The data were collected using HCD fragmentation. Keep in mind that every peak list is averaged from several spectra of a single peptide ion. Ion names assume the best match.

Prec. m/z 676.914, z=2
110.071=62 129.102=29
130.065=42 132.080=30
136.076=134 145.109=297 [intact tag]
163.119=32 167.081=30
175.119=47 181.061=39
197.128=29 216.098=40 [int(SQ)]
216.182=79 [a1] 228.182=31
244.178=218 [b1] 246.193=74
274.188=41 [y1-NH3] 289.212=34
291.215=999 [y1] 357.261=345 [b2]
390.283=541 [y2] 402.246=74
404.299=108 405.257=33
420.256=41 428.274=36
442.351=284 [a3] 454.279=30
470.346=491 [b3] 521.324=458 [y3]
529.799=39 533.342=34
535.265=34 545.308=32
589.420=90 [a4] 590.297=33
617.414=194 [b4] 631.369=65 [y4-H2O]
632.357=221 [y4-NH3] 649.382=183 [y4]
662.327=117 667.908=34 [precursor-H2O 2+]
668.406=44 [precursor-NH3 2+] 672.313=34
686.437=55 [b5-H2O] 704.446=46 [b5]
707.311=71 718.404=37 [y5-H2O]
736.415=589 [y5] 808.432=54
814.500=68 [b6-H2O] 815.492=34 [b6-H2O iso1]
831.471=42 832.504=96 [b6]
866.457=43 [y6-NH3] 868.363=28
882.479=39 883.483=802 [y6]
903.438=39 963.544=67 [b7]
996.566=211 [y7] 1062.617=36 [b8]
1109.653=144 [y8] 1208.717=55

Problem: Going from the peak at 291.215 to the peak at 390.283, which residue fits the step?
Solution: It works out to 99.068, which fits valine (V) (residue mass 99.068).

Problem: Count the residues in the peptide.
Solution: Its length is 9 residues.

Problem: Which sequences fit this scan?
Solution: [iTRAQ4plex]-VLIFSQMVK[iTRAQ4plex]
ID confidence: 99%
Close rivals: none

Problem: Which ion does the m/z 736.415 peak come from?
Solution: The annotation at m/z 736.415 is y5, which stands for the last 5 residues (SQMVK), charge 1+.